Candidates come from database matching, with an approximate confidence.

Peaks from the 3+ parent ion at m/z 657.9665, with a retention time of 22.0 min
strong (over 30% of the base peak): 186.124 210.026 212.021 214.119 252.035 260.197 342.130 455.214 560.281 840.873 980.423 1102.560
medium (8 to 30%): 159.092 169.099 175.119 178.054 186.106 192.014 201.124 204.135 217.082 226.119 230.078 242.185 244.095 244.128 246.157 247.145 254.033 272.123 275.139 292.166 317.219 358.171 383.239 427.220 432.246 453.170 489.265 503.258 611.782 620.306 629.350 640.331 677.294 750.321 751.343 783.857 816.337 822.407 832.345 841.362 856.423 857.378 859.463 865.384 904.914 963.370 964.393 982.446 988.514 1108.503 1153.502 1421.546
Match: YKDDLDNKDNMMNDIK, confident, 99%
Monoisotopic mass: 1970.8714 Da
Precursor error: +3.2 ppm
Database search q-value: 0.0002
Order not shown by the fragments: D3-D6, N13-D14, I15-K16
Ion assignments: y(2)-H2O+ at 242.185, y(2)+ at 260.197, b(2)-NH3+ at 275.139, b(2)+ at 292.166, int(DNK) at 358.171, y(4)+ at 489.265, y(10)++ at 611.782, y(5)+ at 620.306, b(6)+ at 750.321, y(6)+ at 751.343, y(14)-NH3++ at 832.345, y(14)++ at 840.873, y(7)+ at 865.384, y(15)++ at 904.914, y(8)+ at 980.423, y(9)+ at 1108.503

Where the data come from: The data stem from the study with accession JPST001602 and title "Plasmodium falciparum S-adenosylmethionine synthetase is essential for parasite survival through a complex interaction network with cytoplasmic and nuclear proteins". Sample details: organism: Plasmodium falciparum; strain: NF54; extract: streptavidin pull-down of biotinylated proteins; method: nanoLC-MS/MS Orbitrap Exploris 480 DDA positive mode. Protein cleavage by trypsin. MS2 fragmentation method: HCD.